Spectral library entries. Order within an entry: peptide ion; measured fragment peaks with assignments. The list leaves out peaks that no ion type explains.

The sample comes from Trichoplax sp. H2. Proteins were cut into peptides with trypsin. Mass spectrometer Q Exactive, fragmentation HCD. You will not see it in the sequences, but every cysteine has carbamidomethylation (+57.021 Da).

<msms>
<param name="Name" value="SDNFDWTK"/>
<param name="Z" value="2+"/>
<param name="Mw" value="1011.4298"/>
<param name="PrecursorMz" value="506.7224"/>
<mz_values>810.371 696.332 549.265 434.239 248.159 230.149 203.066 175.071 159.091 147.113 130.086 129.102 120.081 88.040 87.056 84.081 74.061</mz_values>
<intensity_values>25 11 28 25 33 8 37 38 14 70 41 73 100 13 55 58 25</intensity_values>
<annotation>"y6" "y5" "y4" "y3" "y2" "y2-H2O" "b2" "a2" "W immonium" "y1" "y1-NH3" "y1-H2O" "F immonium" "D immonium" "N immonium" "K-NH3 immonium" "T immonium"</annotation>
</msms>
Reliability: 99%

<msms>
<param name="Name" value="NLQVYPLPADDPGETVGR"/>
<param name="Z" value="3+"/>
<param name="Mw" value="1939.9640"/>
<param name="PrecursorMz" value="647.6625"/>
<mz_values>1113.498 945.416 830.407 715.373 618.315 557.257 455.258 399.149 356.190 284.123 228.134 200.139 175.118 136.076 102.055 101.071</mz_values>
<intensity_values>17 11 9 100 16 15 45 61 47 21 43 54 18 76 16 34</intensity_values>
<annotation>"y11" "y9" "y8" "b6" "b5" "y11²⁺" "b4" "int PADD" "b3" "int PAD" "b2" "a2" "y1" "Y immonium" "E immonium" "Q immonium"</annotation>
</msms>
Reliability: 99%

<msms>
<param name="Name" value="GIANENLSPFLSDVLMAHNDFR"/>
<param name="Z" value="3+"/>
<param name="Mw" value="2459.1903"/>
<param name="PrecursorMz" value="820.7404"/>
<mz_values>1661.800 1417.683 1304.609 1217.574 1003.478 890.387 875.424 874.918 831.412 759.354 688.311 560.270 445.241 358.210 332.160 322.186 299.170 245.128 244.091 242.148 228.134 217.133 201.123 200.139 186.087 183.111 175.118 171.112 143.117 120.080</mz_values>
<intensity_values>9 11 25 12 24 35 27 20 40 29 29 9 7 9 9 100 8 28 27 9 31 20 6 33 18 8 38 39 66 64</intensity_values>
<annotation>"y14" "y12" "y11" "y10" "y8" "y7" "y15²⁺+i" "y15²⁺" "y14²⁺" "y6" "y5" "int PFLSD" "int LSPF" "int PFL" "int SPF" "y2" "int IAN" "int PF" "int NE" "b3" "int NL" "int PF-CO" "int LS" "int NL-CO" "int AN" "int LS-H2O" "y1" "b2" "a2" "F immonium"</annotation>
</msms>
Reliability: 99%

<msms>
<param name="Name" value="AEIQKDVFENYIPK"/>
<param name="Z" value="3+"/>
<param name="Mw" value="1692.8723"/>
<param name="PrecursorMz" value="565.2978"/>
<mz_values>910.475 763.400 685.348 634.355 314.173 244.165 242.149 226.155 201.087 173.092 147.112 136.076 130.086 129.102 120.081</mz_values>
<intensity_values>6 7 7 7 4 100 7 17 45 62 28 34 18 48 73</intensity_values>
<annotation>"y7" "y6" "b6" "y5" "b3" "y2" "int IQ" "y2-H2O" "b2" "a2" "y1" "Y immonium" "y1-NH3" "y1-H2O" "F immonium"</annotation>
</msms>
Reliability: 99%

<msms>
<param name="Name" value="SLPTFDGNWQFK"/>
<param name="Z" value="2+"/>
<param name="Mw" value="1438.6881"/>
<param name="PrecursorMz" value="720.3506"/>
<mz_values>1239.567 1142.528 1041.471 894.407 779.381 620.294 611.784 608.319 461.202 294.181 201.123 199.108 181.097 173.129 171.113 147.113 130.086 129.103 120.081</mz_values>
<intensity_values>14 42 58 35 23 71 8 14 9 26 45 48 10 100 64 39 28 73 44</intensity_values>
<annotation>"y10" "y9" "y8" "y7" "y6" "y10²⁺" "y10-NH3²⁺" "y4" "int PTFD" "y2" "b2" "int PT" "int PT-H2O" "a2" "int PT-CO" "y1" "y1-NH3" "y1-H2O" "F immonium"</annotation>
</msms>
Reliability: 99%